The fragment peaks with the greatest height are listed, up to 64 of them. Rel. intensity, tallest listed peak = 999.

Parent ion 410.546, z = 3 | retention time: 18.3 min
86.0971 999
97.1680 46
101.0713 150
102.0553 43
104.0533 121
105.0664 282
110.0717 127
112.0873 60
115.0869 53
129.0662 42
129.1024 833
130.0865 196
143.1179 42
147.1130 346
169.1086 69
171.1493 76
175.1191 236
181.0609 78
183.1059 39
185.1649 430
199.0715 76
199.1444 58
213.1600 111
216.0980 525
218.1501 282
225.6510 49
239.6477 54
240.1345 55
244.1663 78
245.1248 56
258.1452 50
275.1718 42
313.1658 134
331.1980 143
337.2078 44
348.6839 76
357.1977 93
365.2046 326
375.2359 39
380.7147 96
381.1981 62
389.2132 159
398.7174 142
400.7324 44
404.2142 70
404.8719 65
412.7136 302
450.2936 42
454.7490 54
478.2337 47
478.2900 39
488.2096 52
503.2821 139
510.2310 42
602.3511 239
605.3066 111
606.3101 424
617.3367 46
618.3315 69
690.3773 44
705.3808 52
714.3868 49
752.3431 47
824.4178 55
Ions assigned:
ion	m/z
immonium L/I	86.0971
y1-H2O+	129.1024
y1+	147.1130
b3+	365.2046
b7++	412.7136
y1-NH3+	130.0865
prec-CH4SO+++	389.2132
immonium Q	101.0713
b5++	313.1658
immonium H	110.0717
immonium M	104.0533
y5+	605.3066
b6++	348.6839
prec-NH3+++	404.8719
immonium R-NH3	112.0873
b7+	824.4178
b4++	239.6477
y2-NH3+	258.1452
b8++	478.2337
y6+	752.3431
a3+	337.2078
a4+	450.2936
y2+	275.1718
b4+	478.2900
b3++	183.1059
Peptide matches: {"RAHIM[Oxidation]AQMQK": "almost certain"}
Chemical formula: C50H88N18O14S2
Intensity explained: 49%
Bonds covered: 7 of 9
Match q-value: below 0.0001
Protein match: E3 ubiquitin-protein ligase UBR1 (Ubr1, Q9VX91)
Protein positions: 1050-1059
Organism: Drosophila melanogaster
Measured neutral mass: 1228.616 Da

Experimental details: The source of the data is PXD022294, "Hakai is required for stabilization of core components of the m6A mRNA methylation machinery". Organism(s): Drosophila melanogaster. Sample details: strain: S2R+; material: cells; genotype: control knockdown (lacZ dsRNA). The protease used was trypsin. The mass spectrometer used was Q Exactive Plus, with HCD as the fragmentation method.